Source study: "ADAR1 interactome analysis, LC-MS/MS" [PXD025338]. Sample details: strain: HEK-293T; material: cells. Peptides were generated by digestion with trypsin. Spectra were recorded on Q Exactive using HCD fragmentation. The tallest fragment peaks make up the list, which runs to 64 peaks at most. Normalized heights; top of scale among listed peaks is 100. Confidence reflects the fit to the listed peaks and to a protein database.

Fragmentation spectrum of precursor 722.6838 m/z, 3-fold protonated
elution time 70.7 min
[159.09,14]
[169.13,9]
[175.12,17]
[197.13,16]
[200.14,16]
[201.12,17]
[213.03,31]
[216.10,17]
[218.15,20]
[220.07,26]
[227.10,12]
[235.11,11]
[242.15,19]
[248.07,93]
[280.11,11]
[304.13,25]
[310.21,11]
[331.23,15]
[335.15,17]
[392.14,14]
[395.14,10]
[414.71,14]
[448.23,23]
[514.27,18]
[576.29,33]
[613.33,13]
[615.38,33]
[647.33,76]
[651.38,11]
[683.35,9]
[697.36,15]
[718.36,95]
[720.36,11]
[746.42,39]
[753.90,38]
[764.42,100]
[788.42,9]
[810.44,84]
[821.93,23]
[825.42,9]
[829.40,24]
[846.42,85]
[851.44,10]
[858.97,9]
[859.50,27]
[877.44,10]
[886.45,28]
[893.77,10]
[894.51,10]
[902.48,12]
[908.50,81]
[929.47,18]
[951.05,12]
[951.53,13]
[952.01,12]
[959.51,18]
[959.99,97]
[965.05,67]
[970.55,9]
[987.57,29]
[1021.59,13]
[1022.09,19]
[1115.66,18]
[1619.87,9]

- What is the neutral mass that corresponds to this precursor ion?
  2165.030 Da = 3 × (m/z − 1.00728).

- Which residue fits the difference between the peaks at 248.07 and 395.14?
  The gap comes to 147.07. The residue that fits is phenylalanine (F), residue mass 147.07.

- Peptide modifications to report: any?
  Affirmative: carbamidomethylation on C2.

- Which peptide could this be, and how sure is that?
  SC(+57.02)FEDPEWKQLMGQVLAK (confident)

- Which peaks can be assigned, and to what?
  y13++ (764.42) | y16++ (959.99) | b2 (248.07) | y7 (746.42) | y6 (615.38) | y9 (987.57) | y15++ (886.45) | y8 (859.50) | a2 (220.07) | y14++ (821.93) | y2 (218.15) | y10 (1115.66) | y2-NH3 (201.12) | y2-H2O (200.14) | y3 (331.23) | imm. W (159.09) | internal FED (392.14) | y11++ (651.38) | b3 (395.14) | y15-H2O++ (877.44) | y9-NH3 (970.55)

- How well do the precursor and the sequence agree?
  The computed m/z is 722.6835; the error is therefore +0.5 ppm.

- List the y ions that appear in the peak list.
  y2, y3, y6, y7, y8, y9, y10, y11, y13, y14, y15 and y16.

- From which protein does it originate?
  Myb-binding protein 1A (MYBBP1A, Q9BQG0), residues 1045 to 1062.